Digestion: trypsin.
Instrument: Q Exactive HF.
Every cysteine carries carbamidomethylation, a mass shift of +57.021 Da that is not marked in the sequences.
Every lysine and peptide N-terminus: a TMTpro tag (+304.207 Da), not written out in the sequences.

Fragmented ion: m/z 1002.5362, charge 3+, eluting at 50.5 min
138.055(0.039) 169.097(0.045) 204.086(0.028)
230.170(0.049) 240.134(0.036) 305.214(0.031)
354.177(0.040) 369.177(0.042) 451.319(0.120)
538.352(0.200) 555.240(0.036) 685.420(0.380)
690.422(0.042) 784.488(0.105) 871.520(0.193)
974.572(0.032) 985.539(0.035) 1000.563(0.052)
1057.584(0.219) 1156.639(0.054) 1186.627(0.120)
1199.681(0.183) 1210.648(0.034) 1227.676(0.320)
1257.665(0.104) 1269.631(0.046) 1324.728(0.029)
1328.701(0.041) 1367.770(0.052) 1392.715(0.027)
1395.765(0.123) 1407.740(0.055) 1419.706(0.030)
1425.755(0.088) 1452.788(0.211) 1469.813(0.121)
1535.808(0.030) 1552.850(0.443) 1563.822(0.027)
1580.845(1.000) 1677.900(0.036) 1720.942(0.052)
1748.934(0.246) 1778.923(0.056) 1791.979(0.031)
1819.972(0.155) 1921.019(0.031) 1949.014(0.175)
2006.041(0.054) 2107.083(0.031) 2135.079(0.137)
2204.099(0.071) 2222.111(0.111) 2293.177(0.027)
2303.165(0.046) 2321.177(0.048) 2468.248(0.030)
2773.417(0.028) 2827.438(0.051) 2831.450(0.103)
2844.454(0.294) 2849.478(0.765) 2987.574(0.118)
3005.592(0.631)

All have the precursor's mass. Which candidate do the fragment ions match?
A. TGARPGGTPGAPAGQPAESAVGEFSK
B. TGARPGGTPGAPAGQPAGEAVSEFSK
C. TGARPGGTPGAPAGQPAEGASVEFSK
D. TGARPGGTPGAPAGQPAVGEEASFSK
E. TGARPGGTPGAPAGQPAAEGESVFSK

Answer: E (TGARPGGTPGAPAGQPAAEGESVFSK). How many b and y ions does each candidate match? 19 for A, 20 for B, 20 for C, 18 for D and 28 for E.

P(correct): 99%
Identified fragments: y1 (451.319) | y2 (538.352) | y3 (685.420) | y4 (784.488) | y5 (871.520) | y6 (1000.563) | y7 (1057.584) | y8 (1186.627) | y9 (1257.665) | y10 (1328.701) | y11 (1425.755) | y15 (1778.923) | b4 (690.422) | b10 (1156.639) | b11 (1227.676) | b12 (1324.728) | b13 (1395.765) | b14 (1452.788) | b15 (1580.845) | b16 (1677.900) | b17 (1748.934) | b18 (1819.972) | b19 (1949.014) | b20 (2006.041) | b21 (2135.079) | b22 (2222.111) | b23 (2321.177) | b24 (2468.248) | y11-H2O (1407.740) | y12-H2O (1535.808) | b8-NH3 (985.539) | b11-NH3 (1210.648) | b15-NH3 (1563.822) | b22-H2O (2204.099) | b23-H2O (2303.165) | b25-NH3 2+ (1269.631) | a11 (1199.681) | a13 (1367.770) | a15 (1552.850) | a17 (1720.942) | a18 (1791.979) | a19 (1921.019) | a21 (2107.083) | a23 (2293.177) | precursor (3005.592) | internal AP (169.097) | internal APA (240.134) | internal PAGQ (354.177) | internal PAAE (369.177) | internal PAAEGE (555.240) | whole tag (305.214)